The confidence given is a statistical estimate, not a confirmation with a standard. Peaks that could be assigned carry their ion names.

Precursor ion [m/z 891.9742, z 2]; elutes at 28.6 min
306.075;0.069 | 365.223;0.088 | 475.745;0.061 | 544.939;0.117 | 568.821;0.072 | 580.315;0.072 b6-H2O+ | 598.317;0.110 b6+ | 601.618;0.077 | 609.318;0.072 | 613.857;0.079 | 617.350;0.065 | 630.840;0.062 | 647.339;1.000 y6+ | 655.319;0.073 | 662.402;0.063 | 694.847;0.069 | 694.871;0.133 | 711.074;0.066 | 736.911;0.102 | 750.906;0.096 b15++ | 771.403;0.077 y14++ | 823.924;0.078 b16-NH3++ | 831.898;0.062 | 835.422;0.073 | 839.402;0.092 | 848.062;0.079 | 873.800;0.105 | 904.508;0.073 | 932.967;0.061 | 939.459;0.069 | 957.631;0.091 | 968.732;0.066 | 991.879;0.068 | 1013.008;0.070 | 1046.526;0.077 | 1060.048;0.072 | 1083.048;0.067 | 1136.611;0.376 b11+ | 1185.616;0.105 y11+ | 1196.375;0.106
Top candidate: AGILENPKNQAPPGLYT
Certainty: strong, 90%
PTMs: none | Elemental formula: C80H127N21O25 | Calculated monoisotopic mass: 1781.9312 Da | Mass error: +1.5 ppm | Backbone bonds with an ion: 4 of 16 | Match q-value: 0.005 | Source protein: Argininosuccinate synthase (Ass1, P16460) | Neutral mass: 1781.934 Da | Residues whose order the peaks leave open: A1-I3, L4-N6, P7-A11, P12-L15, Y16-T17

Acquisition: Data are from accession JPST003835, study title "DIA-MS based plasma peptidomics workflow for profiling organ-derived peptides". The sample was obtained from Mus musculus. Recorded for this sample: material: liver; extract: endogenous peptide extract. Protease treatment was omitted before the peptides were measured. Instrument used: timsTOF HT.